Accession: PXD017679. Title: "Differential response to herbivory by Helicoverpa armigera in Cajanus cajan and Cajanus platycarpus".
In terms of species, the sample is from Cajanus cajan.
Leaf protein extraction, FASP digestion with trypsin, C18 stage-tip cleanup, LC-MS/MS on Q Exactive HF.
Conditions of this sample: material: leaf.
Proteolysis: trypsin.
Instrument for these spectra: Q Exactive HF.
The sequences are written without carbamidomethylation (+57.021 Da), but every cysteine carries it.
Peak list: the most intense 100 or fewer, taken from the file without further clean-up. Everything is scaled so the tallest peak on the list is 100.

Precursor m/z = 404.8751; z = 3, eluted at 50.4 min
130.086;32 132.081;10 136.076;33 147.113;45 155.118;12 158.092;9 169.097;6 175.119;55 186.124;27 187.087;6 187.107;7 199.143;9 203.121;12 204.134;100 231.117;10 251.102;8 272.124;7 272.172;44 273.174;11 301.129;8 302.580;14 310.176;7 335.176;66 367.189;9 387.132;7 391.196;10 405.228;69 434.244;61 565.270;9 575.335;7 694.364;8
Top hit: FKDMGTVVMGK, near certain
Chemical formula: C53H89N13O15S2
Precursor error: -0.6 ppm
Explained intensity: 53%
Bond coverage: 5 of 10
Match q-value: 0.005
Source protein: Eukaryotic peptide chain release factor GTP-binding subunit ERF3B (KK1_015953, A0A151T323)
Position in protein: 317-327
Organism: Cajanus cajan
Precursor neutral mass: 1211.603 Da
Identified fragments:
mz,ion
130.086,y1-NH3
147.113,y1
186.124,y2-H2O
187.107,y2-NH3
199.143,int. VV
203.121,int. VM-CO
204.134,y2
231.117,int. VM
335.176,y3
391.196,b3
434.244,y4